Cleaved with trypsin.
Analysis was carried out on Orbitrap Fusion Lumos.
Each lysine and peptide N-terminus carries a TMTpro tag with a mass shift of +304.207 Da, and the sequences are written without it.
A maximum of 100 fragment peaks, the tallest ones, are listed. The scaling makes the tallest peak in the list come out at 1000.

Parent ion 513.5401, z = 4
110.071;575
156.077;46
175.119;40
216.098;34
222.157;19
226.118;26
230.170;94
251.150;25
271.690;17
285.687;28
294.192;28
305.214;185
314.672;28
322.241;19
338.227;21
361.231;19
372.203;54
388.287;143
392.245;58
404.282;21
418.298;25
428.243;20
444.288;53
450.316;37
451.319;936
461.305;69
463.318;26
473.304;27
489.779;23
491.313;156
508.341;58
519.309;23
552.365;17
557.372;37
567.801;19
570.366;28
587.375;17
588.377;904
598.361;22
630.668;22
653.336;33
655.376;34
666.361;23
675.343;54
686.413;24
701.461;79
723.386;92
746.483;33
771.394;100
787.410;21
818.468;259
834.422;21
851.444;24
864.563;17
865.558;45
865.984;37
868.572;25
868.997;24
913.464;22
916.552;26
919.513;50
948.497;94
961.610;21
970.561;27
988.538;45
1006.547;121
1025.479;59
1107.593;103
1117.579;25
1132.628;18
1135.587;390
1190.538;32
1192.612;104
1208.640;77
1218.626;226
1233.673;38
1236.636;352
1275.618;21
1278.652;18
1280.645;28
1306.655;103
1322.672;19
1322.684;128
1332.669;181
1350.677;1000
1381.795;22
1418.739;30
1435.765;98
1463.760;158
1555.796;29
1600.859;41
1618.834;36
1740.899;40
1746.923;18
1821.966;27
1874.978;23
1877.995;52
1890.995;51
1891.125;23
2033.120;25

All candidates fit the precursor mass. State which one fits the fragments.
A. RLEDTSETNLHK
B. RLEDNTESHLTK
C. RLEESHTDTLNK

Answer: A
Matched ions (b and y): 13 for A, 4 for B and 3 for C.

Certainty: 99%
Explained peaks:
- imm H, 110.071
- internal-TN, 216.098
- internal-LH, 251.150
- intact tag, 305.214
- y1, 451.319
- b2-NH3, 557.372
- y2-H2O, 570.366
- y2, 588.377
- b3-NH3, 686.413
- y3, 701.461
- b10-H2O++, 723.386
- y11-NH3++, 787.410
- b4, 818.468
- y5, 916.552
- b5, 919.513
- b6-H2O, 988.538
- b6, 1006.547
- a7, 1107.593
- b7-H2O, 1117.579
- y7, 1132.628
- b7, 1135.587
- a8, 1208.640
- b8-H2O, 1218.626
- y8, 1233.673
- b8, 1236.636
- a9, 1322.684
- b9-H2O, 1332.669
- b9, 1350.677
- a10, 1435.765
- b10, 1463.760